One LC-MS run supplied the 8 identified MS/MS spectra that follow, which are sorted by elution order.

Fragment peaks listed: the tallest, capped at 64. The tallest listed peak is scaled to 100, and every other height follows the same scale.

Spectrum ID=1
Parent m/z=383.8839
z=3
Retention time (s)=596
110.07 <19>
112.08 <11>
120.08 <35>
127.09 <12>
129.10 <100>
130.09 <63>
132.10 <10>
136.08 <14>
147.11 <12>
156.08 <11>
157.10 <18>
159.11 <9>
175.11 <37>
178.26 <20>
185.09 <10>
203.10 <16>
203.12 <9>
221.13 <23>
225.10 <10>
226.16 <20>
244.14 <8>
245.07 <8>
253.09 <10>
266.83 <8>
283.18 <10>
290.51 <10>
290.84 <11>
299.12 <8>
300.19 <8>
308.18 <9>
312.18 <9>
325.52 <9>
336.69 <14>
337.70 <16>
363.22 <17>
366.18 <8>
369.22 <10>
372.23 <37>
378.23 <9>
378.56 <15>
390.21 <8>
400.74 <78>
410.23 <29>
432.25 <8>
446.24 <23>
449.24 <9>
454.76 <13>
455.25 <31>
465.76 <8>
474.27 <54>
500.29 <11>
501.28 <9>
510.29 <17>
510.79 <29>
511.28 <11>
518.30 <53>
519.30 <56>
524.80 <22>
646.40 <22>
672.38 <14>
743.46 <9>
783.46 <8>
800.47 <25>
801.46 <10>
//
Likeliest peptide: TTFGPKSQRK
P(correct): 99%
Theoretical neutral mass: 1148.6302 Da; Protein's organism: Homo sapiens; Observed mass: 1148.630 Da
Ions assigned:
imm. F: 120.08
y1-H2O: 129.10
y1-NH3: 130.09
y1: 147.11
a2: 175.11
b2-H2O: 185.09
b2: 203.10
internal PK: 226.16
internal GPK: 283.18
y6^2: 372.23
y7^2: 400.74
y8-NH3^2: 465.76
y8^2: 474.27
y4-H2O: 500.29
y4-NH3: 501.28
y4: 518.30
y9^2: 524.80
y5: 646.40
y6: 743.46
y7: 800.47

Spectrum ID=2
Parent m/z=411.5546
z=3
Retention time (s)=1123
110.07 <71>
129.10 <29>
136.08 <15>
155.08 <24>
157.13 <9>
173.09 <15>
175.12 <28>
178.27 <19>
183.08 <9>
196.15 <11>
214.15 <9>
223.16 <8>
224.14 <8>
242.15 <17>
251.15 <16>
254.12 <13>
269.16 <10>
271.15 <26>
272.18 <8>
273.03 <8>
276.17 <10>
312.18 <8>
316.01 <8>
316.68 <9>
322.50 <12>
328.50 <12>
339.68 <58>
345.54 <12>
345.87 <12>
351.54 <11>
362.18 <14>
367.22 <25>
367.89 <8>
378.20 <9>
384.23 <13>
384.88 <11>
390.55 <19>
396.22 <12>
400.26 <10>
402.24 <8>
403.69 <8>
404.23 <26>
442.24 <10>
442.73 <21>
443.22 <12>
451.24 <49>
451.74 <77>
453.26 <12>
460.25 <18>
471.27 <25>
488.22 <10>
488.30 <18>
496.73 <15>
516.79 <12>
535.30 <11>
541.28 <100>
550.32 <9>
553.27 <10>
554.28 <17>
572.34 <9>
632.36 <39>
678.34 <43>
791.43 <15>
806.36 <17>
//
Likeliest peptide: EAIQIHHQTR
P(correct): 99%
Theoretical neutral mass: 1231.6422 Da; Protein's organism: Homo sapiens; Observed mass: 1231.642 Da
Ions assigned:
imm. H: 110.07
a2: 173.09
y1: 175.12
b2-H2O: 183.08
internal IQ-CO: 214.15
internal IQ: 242.15
internal IH: 251.15
y4^2: 271.15
y2: 276.17
y5^2: 339.68
y6^2: 396.22
y3: 404.23
y7-H2O^2: 451.24
y7-NH3^2: 451.74
y7^2: 460.25
y8^2: 516.79
y4: 541.28
y5: 678.34
y6: 791.43

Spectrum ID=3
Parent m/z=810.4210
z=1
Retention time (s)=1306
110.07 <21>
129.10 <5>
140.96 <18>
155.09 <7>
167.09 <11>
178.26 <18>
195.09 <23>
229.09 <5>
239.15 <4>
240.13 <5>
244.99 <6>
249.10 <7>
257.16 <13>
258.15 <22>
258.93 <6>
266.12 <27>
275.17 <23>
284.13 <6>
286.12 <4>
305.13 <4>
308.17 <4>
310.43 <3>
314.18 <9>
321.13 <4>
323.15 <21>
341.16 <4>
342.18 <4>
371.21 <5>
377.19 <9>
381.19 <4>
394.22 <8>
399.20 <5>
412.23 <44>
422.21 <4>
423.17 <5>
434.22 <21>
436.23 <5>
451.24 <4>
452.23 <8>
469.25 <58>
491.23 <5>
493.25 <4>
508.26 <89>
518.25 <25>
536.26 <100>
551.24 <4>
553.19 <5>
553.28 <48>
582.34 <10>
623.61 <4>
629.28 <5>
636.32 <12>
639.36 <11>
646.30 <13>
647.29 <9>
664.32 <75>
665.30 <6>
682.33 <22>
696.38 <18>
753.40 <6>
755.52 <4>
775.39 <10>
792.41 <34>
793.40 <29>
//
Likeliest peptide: GGGGIGHQK
P(correct): 99%
Theoretical neutral mass: 809.4144 Da; Protein's organism: Homo sapiens; Observed mass: 809.414 Da
Ions assigned:
imm. H: 110.07
y1-H2O: 129.10
internal GH-CO: 167.09
internal GH: 195.09
b4: 229.09
y2-H2O: 257.16
internal HQ: 266.12
y2: 275.17
internal IGH: 308.17
a5: 314.18
internal GHQ: 323.15
b5: 342.18
a6: 371.21
b6-H2O: 381.19
y3-H2O: 394.22
b6: 399.20
y3: 412.23
internal IGHQ: 436.23
y4-H2O: 451.24
y4-NH3: 452.23
y4: 469.25
a7: 508.26
b7-H2O: 518.25
b7: 536.26
y5: 582.34
a8: 636.32
y6: 639.36
b8-H2O: 646.30
b8-NH3: 647.29
b8: 664.32
y7: 696.38
y8: 753.40
precursor-H2O: 792.41
precursor-NH3: 793.40

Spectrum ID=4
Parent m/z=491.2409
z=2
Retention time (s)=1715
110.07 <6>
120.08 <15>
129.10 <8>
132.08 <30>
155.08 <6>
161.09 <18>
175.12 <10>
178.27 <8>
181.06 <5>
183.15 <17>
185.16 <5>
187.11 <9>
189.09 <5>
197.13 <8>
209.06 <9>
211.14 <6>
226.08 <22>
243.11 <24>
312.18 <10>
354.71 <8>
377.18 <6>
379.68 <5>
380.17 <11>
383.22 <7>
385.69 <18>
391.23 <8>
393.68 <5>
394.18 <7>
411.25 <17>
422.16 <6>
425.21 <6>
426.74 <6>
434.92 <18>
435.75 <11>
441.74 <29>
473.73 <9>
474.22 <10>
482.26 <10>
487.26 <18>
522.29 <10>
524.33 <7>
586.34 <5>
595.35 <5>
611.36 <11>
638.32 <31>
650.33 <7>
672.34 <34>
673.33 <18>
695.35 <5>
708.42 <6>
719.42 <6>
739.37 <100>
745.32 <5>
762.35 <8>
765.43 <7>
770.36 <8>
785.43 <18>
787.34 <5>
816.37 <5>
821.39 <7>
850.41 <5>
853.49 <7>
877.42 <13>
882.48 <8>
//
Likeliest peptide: NQTSRSFAA
P(correct): 90%
Theoretical neutral mass: 980.4676 Da; Protein's organism: Homo sapiens; Observed mass: 980.467 Da
Ions assigned:
imm. F: 120.08
y2: 161.09
b2-NH3: 226.08
b2: 243.11
y8-H2O^2: 425.21
y6: 638.32
y7: 739.37
b7: 821.39
y8-NH3: 850.41

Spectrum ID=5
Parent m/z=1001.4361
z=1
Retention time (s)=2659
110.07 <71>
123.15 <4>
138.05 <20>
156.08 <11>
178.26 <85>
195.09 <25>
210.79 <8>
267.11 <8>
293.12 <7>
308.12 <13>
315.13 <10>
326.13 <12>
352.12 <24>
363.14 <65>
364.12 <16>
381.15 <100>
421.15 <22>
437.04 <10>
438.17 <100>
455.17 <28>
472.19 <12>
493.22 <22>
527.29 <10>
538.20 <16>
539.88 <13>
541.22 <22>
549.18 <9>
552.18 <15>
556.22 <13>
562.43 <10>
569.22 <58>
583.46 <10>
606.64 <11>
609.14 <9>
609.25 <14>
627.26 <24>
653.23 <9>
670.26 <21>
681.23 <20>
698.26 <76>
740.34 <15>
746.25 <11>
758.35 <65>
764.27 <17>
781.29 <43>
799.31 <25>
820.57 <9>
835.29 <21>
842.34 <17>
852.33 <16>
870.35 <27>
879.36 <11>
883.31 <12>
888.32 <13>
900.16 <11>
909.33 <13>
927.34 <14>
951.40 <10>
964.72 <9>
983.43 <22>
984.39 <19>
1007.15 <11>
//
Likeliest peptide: NEHGMETAL
P(correct): 99%
Theoretical neutral mass: 1000.4284 Da; Protein's organism: Homo sapiens; Observed mass: 1000.429 Da
Ions assigned:
imm. H: 110.07
internal HG: 195.09
internal HGM: 326.13
b3: 381.15
b4-NH3: 421.15
b4: 438.17
internal EHGM: 455.17
b5: 569.22
b6-NH3: 681.23
b6: 698.26
y7-H2O: 740.34
y7: 758.35
b7-H2O: 781.29
b7: 799.31
a8: 842.34
b8-H2O: 852.33
b8: 870.35
precursor-H2O: 983.43

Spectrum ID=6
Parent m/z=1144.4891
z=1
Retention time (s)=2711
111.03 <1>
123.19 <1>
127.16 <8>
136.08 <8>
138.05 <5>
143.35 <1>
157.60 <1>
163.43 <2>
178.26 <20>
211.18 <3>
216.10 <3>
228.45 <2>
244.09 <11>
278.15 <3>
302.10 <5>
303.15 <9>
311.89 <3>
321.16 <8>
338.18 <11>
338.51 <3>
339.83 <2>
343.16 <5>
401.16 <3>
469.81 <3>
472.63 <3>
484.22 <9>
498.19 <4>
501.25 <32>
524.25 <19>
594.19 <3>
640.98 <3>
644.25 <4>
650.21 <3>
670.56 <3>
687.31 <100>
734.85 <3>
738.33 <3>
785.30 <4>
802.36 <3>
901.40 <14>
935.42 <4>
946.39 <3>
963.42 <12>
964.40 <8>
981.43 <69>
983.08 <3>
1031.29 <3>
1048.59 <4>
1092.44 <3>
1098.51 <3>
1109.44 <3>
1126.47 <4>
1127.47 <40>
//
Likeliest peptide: NEVDGEYRY
P(correct): 99%
Theoretical neutral mass: 1143.4833 Da; Protein's organism: Homo sapiens; Observed mass: 1143.482 Da
Ions assigned:
imm. Y: 136.08
a2: 216.10
b2: 244.09
internal DGE: 302.10
y2: 338.18
b3: 343.16
y3: 501.25
b6: 644.25
y5: 687.31
y6-NH3: 785.30
y7: 901.40
a8: 935.42
b8-NH3: 946.39
b8: 963.42
precursor-H2O: 1126.47
precursor-NH3: 1127.47

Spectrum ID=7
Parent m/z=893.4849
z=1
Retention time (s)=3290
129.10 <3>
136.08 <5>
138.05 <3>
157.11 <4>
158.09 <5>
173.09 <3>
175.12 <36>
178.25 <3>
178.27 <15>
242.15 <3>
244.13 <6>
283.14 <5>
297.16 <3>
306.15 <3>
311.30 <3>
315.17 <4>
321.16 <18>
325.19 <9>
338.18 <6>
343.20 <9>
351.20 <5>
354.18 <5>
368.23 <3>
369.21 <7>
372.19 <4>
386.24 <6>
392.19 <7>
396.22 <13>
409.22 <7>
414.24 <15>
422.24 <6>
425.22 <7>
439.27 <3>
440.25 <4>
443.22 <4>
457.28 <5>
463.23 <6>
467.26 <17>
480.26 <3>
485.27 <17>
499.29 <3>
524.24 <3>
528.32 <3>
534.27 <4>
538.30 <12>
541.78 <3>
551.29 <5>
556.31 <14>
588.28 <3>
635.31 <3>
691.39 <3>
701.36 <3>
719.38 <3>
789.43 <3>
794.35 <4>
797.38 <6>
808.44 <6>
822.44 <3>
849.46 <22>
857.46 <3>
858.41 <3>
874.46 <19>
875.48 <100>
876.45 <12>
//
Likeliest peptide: AGLTAAAYR
P(correct): 99%
Theoretical neutral mass: 892.4767 Da; Protein's organism: Homo sapiens; Observed mass: 892.478 Da
Ions assigned:
imm. Y: 136.08
y1-H2O: 157.11
internal TA: 173.09
y1: 175.12
b3: 242.15
internal TAA: 244.13
internal AAY: 306.15
internal TAAA: 315.17
b4-H2O: 325.19
y2: 338.18
b4: 343.20
a5: 386.24
b5-H2O: 396.22
y3: 409.22
b5: 414.24
a6: 457.28
y4-NH3: 463.23
b6-H2O: 467.26
y4: 480.26
b6: 485.27
a7: 528.32
y5-NH3: 534.27
b7-H2O: 538.30
y5: 551.29
b7: 556.31
y6-NH3: 635.31
b8-H2O: 701.36
b8: 719.38
y8: 822.44
precursor-H2O: 875.48

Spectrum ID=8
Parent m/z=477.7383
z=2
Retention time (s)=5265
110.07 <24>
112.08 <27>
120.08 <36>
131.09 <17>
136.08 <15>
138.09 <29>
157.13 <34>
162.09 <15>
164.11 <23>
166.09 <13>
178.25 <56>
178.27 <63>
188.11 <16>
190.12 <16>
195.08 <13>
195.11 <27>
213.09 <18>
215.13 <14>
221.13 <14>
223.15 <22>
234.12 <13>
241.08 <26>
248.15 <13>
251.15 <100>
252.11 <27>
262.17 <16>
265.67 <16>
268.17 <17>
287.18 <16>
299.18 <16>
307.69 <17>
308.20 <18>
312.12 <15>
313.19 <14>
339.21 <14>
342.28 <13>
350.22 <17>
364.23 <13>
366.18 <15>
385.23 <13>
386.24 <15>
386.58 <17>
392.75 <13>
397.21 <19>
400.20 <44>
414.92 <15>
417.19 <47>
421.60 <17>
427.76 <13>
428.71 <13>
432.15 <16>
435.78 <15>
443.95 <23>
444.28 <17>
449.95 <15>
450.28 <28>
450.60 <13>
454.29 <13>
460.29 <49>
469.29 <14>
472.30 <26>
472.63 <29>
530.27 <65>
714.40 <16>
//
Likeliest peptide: [-17.0265]-QEAILHNF
P(correct): 95%
Theoretical neutral mass: 953.4607 Da; Protein's organism: Homo sapiens; Observed mass: 953.462 Da
Ions assigned:
imm. H: 110.07
imm. F: 120.08
y1: 166.09
a2: 213.09
b2: 241.08
b3: 312.12
y3: 417.19
y4: 530.27
y6: 714.40

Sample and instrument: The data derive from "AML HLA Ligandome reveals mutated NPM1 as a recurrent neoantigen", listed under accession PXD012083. The sample was obtained from Homo sapiens. The study profiles HLA class I and class II (HLA-DR) ligandomes of primary acute myeloid leukemia tumor samples and two AML cell lines to look for endogenous neoantigens from recurrent shared mutations such as NPM1. Thirteen patient PBMC samples were each measured three times with complementary acquisition methods on an Orbitrap Elite, and the cell lines were measured on a Fusion Lumos. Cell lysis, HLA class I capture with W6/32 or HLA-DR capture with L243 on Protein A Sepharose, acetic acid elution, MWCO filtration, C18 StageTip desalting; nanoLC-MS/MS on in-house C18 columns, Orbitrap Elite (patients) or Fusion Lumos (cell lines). Sample conditions: clinical group: acute myeloid leukemia; extract: HLA-bound peptides (immunoprecipitation). The experiment did not involve protease digestion of the sample. MS2 fragmentation method: HCD.